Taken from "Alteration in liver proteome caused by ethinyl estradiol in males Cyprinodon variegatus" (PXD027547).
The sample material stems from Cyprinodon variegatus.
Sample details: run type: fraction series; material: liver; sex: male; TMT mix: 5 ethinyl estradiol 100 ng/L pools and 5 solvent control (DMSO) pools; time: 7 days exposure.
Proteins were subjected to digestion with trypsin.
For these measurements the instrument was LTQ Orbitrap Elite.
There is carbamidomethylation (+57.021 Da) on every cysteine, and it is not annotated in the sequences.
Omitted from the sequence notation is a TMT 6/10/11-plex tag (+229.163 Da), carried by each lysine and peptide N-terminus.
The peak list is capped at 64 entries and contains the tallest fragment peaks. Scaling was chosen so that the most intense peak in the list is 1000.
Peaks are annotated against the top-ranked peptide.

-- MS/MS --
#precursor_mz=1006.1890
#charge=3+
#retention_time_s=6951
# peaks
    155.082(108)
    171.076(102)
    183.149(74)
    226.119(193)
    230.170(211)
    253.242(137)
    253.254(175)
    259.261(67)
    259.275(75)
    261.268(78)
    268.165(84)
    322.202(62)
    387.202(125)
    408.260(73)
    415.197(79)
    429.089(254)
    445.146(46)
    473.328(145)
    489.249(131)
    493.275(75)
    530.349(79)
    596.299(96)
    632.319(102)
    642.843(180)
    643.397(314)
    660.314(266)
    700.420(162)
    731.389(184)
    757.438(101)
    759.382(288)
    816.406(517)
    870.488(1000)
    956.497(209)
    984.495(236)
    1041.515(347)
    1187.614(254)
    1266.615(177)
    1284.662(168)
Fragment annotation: internal GP = 155.082, internal P[Oxidation]G = 171.076, internal GPA = 226.119, whole tag = 230.170, internal GPL = 268.165, y4++ = 322.202, internal PP[Oxidation]GF = 415.197, y2 = 473.328, b3 = 489.249, internal PAGPLG = 493.275, y3 = 530.349, a5 = 632.319, y11++ = 642.843, y4 = 643.397, b5 = 660.314, y5 = 700.420, a6 = 731.389, y6 = 757.438, b6 = 759.382, b7 = 816.406, y7 = 870.488, a9 = 956.497, b9 = 984.495, b10 = 1041.515, y10 = 1187.614, b13 = 1266.615
Rank 1: GSDGNVGPAGPAGPLGAAGPP[Oxidation]GFP[Oxidation]GGP[Oxidation]GPK 70%; alternatively other 30%